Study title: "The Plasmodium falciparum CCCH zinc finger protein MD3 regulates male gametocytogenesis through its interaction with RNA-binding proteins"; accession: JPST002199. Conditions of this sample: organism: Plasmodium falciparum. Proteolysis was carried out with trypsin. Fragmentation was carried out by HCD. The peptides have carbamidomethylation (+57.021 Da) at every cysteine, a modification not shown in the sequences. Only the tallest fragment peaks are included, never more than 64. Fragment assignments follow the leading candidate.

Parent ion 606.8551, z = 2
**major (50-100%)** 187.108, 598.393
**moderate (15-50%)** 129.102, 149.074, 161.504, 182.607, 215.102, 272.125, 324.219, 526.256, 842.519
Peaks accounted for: 598.393 (y5); 842.519 (y7 +MI); 215.102 (b2 +DV); 272.125 (b3 +G); 129.102 (y1-H2O); 187.108 (a2)
Sequence: DVGVMIPLIQK [probable, 90%]
Mods: none; Elemental formula: C55H97N13O15S; Monoisotopic mass: 1211.6948 Da; Intensity explained: 77%; Backbone bonds with an ion: 4 of 10; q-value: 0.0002